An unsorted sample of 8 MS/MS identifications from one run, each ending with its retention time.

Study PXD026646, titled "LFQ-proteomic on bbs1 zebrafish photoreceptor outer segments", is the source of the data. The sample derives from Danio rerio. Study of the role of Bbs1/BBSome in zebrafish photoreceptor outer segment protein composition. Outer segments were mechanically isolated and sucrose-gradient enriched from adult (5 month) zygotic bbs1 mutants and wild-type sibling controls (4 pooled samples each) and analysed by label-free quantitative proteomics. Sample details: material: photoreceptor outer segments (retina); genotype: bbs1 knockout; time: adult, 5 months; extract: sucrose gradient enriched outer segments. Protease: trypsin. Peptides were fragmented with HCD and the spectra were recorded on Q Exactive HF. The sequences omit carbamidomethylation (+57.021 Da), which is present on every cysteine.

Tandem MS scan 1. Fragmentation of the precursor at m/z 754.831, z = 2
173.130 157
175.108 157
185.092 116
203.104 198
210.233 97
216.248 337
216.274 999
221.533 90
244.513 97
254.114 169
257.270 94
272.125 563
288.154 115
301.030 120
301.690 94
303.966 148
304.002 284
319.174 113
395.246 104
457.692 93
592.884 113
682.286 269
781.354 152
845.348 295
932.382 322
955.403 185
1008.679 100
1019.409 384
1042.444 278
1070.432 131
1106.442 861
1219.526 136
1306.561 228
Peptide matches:
  TTSLSSSYSM[+15.9949]EGSR [very high]
Fragment matches:
319.174,y3
682.286,y6
845.348,y7
932.382,y8
1019.409,y9
1106.442,y10
1219.526,y11
1306.561,y12
203.104,b2
781.354,y7-64
457.692,y8-18(2+)
1042.444,y10-64
185.092,b2-18
272.125,b3-18
175.108,a2
288.154,internal SLS
Retention time: 27.2 min

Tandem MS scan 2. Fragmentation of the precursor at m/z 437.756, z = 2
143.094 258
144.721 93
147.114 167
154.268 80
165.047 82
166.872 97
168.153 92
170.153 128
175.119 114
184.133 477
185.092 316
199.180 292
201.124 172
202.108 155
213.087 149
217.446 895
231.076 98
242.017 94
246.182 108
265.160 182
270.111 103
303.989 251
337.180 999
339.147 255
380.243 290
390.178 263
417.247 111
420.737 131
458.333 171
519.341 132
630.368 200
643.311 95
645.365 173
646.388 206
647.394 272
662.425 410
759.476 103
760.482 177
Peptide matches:
  DPGFIVVK [very high]
Fragment matches:
147.114,y1
246.182,y2
458.333,y4
662.425,y6
759.476,y7
380.243,y7(2+)
213.087,b2
270.111,b3
185.092,a2
417.247,internal GFIV
Retention time: 60.0 min

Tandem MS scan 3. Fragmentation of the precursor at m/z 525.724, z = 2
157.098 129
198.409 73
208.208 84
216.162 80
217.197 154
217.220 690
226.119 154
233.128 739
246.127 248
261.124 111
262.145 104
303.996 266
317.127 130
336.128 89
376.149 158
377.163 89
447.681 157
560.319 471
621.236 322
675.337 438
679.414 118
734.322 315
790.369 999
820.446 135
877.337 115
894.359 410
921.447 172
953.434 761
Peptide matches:
  GVCLEDDDK [very high]
Fragment matches:
377.163,y3
621.236,y5
734.322,y6
894.359,y7
447.681,y7(2+)
157.098,b2
317.127,b3
877.337,y7-17
Retention time: 26.0 min

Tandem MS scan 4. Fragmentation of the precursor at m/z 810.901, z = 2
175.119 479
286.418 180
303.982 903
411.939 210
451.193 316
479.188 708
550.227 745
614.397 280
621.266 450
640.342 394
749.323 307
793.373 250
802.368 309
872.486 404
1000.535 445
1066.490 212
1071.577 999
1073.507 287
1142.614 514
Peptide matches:
  [-17.0265]-QETHAAQEEVQVLR [very high]
Fragment matches:
175.119,y1
614.397,y5
872.486,y7
1000.535,y8
1071.577,y9
1142.614,y10
640.342,y11(2+)
479.188,b4
550.227,b5
621.266,b6
749.323,b7
451.193,a4
Retention time: 49.3 min

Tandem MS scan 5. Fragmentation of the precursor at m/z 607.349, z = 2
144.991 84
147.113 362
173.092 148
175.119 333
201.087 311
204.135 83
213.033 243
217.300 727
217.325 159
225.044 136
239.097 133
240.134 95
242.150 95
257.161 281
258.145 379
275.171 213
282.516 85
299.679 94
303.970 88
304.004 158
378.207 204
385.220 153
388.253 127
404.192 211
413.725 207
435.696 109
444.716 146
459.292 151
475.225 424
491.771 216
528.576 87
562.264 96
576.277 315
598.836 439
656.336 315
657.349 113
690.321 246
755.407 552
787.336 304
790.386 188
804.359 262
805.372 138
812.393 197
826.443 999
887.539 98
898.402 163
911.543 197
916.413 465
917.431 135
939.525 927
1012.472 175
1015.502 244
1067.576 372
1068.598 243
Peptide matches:
  RLDEAAVALQK [very high]
Fragment matches:
147.113,y1
275.171,y2
388.253,y3
459.292,y4
385.220,b3
656.336,b6
755.407,b7
378.207,b7(2+)
826.443,b8
413.725,b8(2+)
939.525,b9
1067.576,b10
257.161,y2-18
258.145,y2-17
598.836,p-17(2+)
173.092,internal EA-28
201.087,internal EA
242.150,internal LQ
Retention time: 36.1 min

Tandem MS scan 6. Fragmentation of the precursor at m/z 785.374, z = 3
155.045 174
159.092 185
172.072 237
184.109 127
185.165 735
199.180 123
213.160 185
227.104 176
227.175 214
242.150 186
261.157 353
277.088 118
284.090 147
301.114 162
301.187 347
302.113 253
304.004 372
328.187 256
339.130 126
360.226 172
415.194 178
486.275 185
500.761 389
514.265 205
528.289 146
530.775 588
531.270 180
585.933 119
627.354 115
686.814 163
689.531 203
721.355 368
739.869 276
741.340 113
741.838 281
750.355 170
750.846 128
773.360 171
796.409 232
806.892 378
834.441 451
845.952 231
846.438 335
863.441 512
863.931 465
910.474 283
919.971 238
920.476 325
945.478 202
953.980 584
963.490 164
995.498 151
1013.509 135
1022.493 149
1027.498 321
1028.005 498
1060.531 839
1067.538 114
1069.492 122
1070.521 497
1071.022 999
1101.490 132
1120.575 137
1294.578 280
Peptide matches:
  GNEM[+15.9949]SEVLRDFPELTMEVGGK [very high]
Fragment matches:
261.157,y3
360.226,y4
721.355,y7
834.441,y8
963.490,y9
1060.531,y10
530.775,y10(2+)
739.869,y13(2+)
796.409,y14(2+)
845.952,y15(2+)
910.474,y16(2+)
953.980,y17(2+)
1027.498,y18(2+)
172.072,b2
301.114,b3
1294.578,b11
945.478,y9-18
995.498,y18-64(2+)
155.045,b2-17
284.090,b3-17
1028.005,y18(2+) iso1
Likely interfering peptide: LVDWILIQCGDDLQRPEPGK/3 at m/z 784.74, with b2 213.160, y3 301.187, b3 328.187, b4 514.265, b5 627.354
Retention time: 90.3 min

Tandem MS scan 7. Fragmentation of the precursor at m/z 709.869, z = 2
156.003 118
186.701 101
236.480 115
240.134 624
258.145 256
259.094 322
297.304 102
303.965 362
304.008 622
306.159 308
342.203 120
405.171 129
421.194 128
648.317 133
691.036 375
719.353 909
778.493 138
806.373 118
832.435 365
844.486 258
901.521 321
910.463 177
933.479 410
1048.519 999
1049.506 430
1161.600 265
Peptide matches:
  GSILDTIAQVDMR [very high]
Fragment matches:
306.159,y2
421.194,y3
648.317,y5
719.353,y6
832.435,y7
933.479,y8
1048.519,y9
1161.600,y10
258.145,b3
240.134,b3-18
342.203,internal ILD
Retention time: 93.3 min

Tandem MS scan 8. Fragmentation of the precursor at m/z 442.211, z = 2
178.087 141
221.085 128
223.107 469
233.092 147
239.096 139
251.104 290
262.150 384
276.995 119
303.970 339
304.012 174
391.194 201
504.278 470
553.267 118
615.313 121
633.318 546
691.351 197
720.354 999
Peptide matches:
  YSELESR [very high]
Fragment matches:
262.150,y2
391.194,y3
504.278,y4
633.318,y5
720.354,y6
251.104,b2
615.313,y5-18
233.092,b2-18
223.107,a2
Retention time: 21.4 min